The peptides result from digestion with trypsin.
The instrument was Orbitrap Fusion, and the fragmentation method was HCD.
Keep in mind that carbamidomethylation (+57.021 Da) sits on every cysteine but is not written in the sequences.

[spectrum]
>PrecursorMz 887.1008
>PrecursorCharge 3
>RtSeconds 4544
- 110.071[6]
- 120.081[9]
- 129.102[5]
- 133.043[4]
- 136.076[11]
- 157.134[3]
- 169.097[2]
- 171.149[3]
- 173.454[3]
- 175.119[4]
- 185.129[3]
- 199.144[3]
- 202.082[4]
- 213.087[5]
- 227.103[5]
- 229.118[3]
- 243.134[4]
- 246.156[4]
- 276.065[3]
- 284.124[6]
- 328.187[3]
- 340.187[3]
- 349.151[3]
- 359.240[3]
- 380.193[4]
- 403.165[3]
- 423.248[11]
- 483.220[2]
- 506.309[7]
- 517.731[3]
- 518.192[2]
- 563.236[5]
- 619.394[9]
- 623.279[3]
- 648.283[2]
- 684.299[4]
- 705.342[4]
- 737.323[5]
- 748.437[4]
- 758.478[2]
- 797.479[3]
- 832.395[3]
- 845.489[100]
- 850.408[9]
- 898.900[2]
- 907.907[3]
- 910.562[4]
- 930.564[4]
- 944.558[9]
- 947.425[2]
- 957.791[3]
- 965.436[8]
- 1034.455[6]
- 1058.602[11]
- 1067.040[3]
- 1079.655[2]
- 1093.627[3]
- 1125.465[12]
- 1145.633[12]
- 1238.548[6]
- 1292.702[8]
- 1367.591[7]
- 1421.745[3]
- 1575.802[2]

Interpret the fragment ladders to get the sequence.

The precursor's neutral mass is 2658.281 Da, given m/z 887.1008 and charge 3+.

y fragments, read from the C-terminus, starting with one water and one proton (19.018):
y1 175.119: +156.101 = R
y2 246.156: +71.037 = A
y3 359.240: +113.084 = L/I
y4 506.309: +147.069 = F
y5 619.394: +113.085 = L/I
y6 748.437: +129.043 = E
y7 845.489: +97.052 = P
y8 944.558: +99.069 = V
y9 1058.602: +114.044 = N
y10 1145.633: +87.031 = S
y11 1292.702: +147.069 = F
y12 1421.745: +129.043 = E
From the end of the y ladder to the whole peptide (MH+): 1237.54 = a gap that this step does not resolve

The b ions, taken from the N-terminus, build up from a proton (1.007):
b2 243.134: +242.127 = a gap that may be E + L/I, or K + N (this step gives no order)
b3 380.193: +137.059 = H
b5 623.279: +243.086 = a gap that may be D + Q, or E + N, or G + W (this step gives no order)
b6 737.323: +114.044 = N
b7 850.408: +113.085 = L/I
b8 965.436: +115.028 = D
b9 1125.465: +160.029 = C(+57.02)
b10 1238.548: +113.083 = L/I
b11 1367.591: +129.043 = E

From these steps alone: <242.127>H<243.086>NLDCLEFSNVPELFLAR. Any L could be I.

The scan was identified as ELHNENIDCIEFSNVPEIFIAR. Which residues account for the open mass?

Gap 242.127 -> EL (242.127)
Gap 243.086 -> NE (243.086)
The whole peptide comes to 2658.275 Da, against 2658.281 measured.

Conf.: near certain
Annotated peaks:
110.071 immonium H
120.081 immonium F
133.043 immonium C(cam)
157.134 IA-28 internal
175.119 y1
185.129 IA internal
202.082 SN internal
227.103 PE internal
229.118 ID internal
243.134 b2
246.156 y2
276.065 DC internal
340.187 PEI internal
349.151 FSN internal
359.240 y3
380.193 b3
403.165 CIE internal
423.248 y7(2+)
483.220 b8(2+)
506.309 y4
518.192 DCIE internal
563.236 b9(2+)
619.394 y5
623.279 b5
684.299 b11(2+)
737.323 b6
748.437 y6
832.395 b7-18
845.489 y7
850.408 b7
898.900 b15-18(2+)
907.907 b15(2+)
944.558 y8
947.425 b8-18
965.436 b8
1058.602 y9
1125.465 b9
1145.633 y10
1238.548 b10
1292.702 y11
1367.591 b11
1421.745 y12